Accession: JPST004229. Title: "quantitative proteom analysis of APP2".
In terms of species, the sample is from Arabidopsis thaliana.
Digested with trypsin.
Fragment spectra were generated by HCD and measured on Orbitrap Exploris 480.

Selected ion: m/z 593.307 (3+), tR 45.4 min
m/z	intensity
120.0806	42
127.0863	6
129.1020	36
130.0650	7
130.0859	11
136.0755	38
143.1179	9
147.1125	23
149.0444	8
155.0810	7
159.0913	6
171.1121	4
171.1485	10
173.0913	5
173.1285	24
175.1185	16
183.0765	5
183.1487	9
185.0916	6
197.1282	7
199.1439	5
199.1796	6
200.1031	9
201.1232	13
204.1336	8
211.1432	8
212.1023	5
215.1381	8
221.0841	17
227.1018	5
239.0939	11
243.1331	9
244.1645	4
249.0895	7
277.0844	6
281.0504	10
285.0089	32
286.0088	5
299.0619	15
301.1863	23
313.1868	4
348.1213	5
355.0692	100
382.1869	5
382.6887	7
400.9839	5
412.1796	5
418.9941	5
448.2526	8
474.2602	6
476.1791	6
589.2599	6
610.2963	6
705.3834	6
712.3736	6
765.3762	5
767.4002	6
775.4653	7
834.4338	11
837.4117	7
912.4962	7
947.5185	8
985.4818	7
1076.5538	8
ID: M(+15.99)EAQILELEEKFPGK
P(correct): 99%
Other possibilities: none
Mods: oxidation on M1; Molecular formula: C79H128N18O26S; Theoretical neutral mass: 1776.8968 Da; Share of listed intensity explained: 31%; Backbone bonds with an ion: 11 of 14; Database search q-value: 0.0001; Precursor neutral mass: 1776.899 Da
Matched peaks: 147.1125 (y1 +K), 204.1336 (y2 +G), 301.1863 (y3 +P), 448.2526 (y4 +F), 834.4338 (y7 +EEK), 947.5185 (y8 +L), 474.2602 (y8++), 1076.5538 (y9 +E), 277.0844 (b2 +M(+15.99)E), 348.1213 (b3 +A), 476.1791 (b4 +Q), 589.2599 (b5 +I), 129.1020 (y1-H2O), 130.0859 (y1-NH3), 412.1796 (b4-CH4SO), 249.0895 (a2), 313.1868 (internal-AQI), 120.0806 (F immonium)